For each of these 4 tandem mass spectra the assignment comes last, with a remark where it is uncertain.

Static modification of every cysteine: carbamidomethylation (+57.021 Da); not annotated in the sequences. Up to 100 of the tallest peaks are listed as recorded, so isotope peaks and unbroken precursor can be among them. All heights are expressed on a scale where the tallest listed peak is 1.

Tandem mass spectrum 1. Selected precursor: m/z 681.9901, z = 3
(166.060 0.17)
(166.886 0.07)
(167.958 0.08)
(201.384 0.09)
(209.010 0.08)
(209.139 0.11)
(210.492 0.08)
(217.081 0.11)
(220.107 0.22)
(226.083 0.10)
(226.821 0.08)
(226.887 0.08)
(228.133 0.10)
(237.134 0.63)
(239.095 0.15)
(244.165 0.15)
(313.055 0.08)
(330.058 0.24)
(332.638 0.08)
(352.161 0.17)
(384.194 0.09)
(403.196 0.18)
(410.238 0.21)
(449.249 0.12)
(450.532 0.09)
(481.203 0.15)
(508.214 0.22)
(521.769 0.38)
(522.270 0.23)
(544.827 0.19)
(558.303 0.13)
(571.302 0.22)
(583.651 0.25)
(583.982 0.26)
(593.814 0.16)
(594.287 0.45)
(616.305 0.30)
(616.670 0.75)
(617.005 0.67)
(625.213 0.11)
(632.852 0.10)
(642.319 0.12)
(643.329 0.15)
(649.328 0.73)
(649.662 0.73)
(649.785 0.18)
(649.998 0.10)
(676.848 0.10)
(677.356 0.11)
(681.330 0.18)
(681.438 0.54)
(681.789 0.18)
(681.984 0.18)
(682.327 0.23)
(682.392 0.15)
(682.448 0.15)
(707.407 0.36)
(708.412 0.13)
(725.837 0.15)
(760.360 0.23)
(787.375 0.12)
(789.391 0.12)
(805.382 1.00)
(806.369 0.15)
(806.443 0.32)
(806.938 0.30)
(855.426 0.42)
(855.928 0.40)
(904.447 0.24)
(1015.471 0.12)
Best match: VHDELPS[Phospho]PGKVPLSPS[Phospho]PK
Probability correct: 95%
Lower-ranked matches: VHDELPS[Phospho]PGKVPLS[Phospho]PSPK - 5%
Labelled peaks under the best match:
a2	209.139
b2	237.134
y2	244.165
b3	352.161
y7²⁺	403.196
y4-H3PO4	410.238
b4	481.203
y4	508.214
b10-H3PO4²⁺	521.769
b10-H3PO4²⁺ isotope	522.270
y11-H3PO4²⁺	544.827
b11-H3PO4²⁺	571.302
y11²⁺	593.814
b5	594.287
prec-H3PO4³⁺	649.328
prec-H3PO4³⁺ isotope	649.662
prec-H3PO4³⁺ 2nd isotope	649.998
y13-H3PO4²⁺	676.848
y13-H3PO4²⁺ isotope	677.356
prec³⁺	681.984
prec³⁺ isotope	682.327
y7-H3PO4	707.407
y7-H3PO4 isotope	708.412
y13²⁺	725.837
b7-H3PO4	760.360
y7-H2O	787.375
y7	805.382
y16-H3PO4²⁺	855.426
y16-H3PO4²⁺ isotope	855.928
y8	904.447

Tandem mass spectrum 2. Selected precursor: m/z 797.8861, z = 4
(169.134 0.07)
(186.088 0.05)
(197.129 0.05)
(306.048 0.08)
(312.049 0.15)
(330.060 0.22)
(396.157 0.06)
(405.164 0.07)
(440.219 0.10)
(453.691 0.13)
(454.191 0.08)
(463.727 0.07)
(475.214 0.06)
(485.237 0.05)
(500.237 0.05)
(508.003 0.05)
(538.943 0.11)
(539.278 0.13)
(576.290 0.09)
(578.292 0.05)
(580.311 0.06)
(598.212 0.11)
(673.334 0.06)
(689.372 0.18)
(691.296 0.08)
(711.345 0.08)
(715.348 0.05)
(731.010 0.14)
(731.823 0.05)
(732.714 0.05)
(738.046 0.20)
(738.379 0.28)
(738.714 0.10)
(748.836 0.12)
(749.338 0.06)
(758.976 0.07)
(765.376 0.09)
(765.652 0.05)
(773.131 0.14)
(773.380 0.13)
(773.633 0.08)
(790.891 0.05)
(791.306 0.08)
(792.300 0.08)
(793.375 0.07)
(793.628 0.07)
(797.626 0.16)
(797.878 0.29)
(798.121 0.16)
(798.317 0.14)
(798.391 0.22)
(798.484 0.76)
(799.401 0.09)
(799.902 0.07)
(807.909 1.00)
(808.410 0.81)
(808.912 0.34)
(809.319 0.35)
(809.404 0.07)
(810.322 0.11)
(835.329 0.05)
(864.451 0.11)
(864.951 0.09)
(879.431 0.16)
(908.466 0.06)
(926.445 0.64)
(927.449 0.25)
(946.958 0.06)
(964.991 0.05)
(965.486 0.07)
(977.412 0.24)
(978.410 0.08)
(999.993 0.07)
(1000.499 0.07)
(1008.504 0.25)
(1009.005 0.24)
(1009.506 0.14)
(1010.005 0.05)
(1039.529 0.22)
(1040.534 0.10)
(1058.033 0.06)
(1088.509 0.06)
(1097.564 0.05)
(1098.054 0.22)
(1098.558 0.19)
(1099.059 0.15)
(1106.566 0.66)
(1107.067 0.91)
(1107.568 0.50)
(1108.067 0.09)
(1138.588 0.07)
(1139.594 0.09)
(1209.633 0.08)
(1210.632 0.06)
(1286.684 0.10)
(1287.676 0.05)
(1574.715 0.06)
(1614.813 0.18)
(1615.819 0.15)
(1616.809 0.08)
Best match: TKS[Phospho]PNSNPAPVSNSIPGNHAVIPNHTNTSR
Probability correct: 85%
Lower-ranked matches: TKSPNS[Phospho]NPAPVSNSIPGNHAVIPNHTNTSR - 5%
Labelled peaks under the best match:
internal PV-CO	169.134
internal PV	197.129
b7-H2O²⁺	396.157
b7²⁺	405.164
b9-H3PO4²⁺	440.219
b8²⁺	453.691
b8²⁺ isotope	454.191
y8²⁺	463.727
internal PVSNS	485.237
y15³⁺	538.943
y15³⁺ isotope	539.278
internal PGNHAV	576.290
y5	578.292
b7-H3PO4	711.345
y6	715.348
y21³⁺	738.046
y21³⁺ isotope	738.379
y21³⁺ 2nd isotope	738.714
b7-H2O	791.306
b7-NH3	792.300
prec-NH3⁴⁺	793.628
prec⁴⁺	797.878
prec⁴⁺ isotope	798.121
y15²⁺	807.909
y15²⁺ isotope	808.410
y15²⁺ 2nd isotope	808.912
b7	809.319
y15²⁺ 3rd isotope	809.404
b7 isotope	810.322
y16²⁺	864.451
y16²⁺ isotope	864.951
b9-H3PO4	879.431
y8	926.445
y8 isotope	927.449
y18²⁺	964.991
y18²⁺ isotope	965.486
b9	977.412
b9 isotope	978.410
y19-NH3²⁺	999.993
y19-NH3²⁺ isotope	1000.499
y19²⁺	1008.504
y19²⁺ isotope	1009.005
y19²⁺ 2nd isotope	1009.506
y19²⁺ 3rd isotope	1010.005
y9	1039.529
y9 isotope	1040.534
y20²⁺	1058.033
y21-H2O²⁺	1097.564
y21-NH3²⁺	1098.054
y21-NH3²⁺ isotope	1098.558
y21-NH3²⁺ 2nd isotope	1099.059
y21²⁺	1106.566
y21²⁺ isotope	1107.067
y21²⁺ 2nd isotope	1107.568
y21²⁺ 3rd isotope	1108.067
y10	1138.588
y10 isotope	1139.594
y11	1209.633
y11 isotope	1210.632
b15	1574.715
y15	1614.813
y15 isotope	1615.819
y15 2nd isotope	1616.809

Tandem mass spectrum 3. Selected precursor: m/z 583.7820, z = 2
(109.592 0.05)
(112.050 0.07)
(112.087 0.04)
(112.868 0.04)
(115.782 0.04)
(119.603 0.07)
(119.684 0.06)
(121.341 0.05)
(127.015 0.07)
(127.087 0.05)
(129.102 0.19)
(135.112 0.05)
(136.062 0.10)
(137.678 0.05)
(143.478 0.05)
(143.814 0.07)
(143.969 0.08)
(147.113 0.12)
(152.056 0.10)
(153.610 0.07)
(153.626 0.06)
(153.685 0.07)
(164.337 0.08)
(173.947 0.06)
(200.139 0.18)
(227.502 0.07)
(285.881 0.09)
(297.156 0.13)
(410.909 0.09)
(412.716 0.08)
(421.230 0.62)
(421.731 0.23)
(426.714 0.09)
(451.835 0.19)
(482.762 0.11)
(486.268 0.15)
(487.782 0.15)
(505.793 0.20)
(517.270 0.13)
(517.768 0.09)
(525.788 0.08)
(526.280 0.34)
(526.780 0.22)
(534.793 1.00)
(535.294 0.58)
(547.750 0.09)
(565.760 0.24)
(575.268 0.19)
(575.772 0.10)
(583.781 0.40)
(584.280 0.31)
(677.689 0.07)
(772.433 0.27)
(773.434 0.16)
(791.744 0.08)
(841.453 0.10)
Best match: unassigned

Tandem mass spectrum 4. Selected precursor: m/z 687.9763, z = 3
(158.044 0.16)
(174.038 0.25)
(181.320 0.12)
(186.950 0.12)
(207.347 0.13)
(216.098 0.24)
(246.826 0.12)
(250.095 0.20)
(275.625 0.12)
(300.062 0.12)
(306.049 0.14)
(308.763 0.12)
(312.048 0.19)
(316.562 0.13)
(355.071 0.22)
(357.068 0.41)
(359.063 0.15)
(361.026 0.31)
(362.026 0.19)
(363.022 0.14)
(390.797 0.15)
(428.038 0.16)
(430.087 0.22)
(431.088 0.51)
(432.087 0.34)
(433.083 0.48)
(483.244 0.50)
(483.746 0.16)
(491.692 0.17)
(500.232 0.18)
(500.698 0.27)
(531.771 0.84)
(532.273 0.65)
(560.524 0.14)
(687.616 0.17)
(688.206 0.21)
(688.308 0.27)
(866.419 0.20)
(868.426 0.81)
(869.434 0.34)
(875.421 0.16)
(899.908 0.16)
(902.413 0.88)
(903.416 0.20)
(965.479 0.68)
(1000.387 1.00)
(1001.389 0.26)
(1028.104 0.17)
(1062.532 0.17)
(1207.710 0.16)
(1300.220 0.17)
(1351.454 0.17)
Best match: not identified

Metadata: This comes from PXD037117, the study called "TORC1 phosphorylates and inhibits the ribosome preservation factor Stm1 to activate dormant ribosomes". The study covers Saccharomyces cerevisiae and Homo sapiens. Which instrument? Orbitrap Fusion Lumos.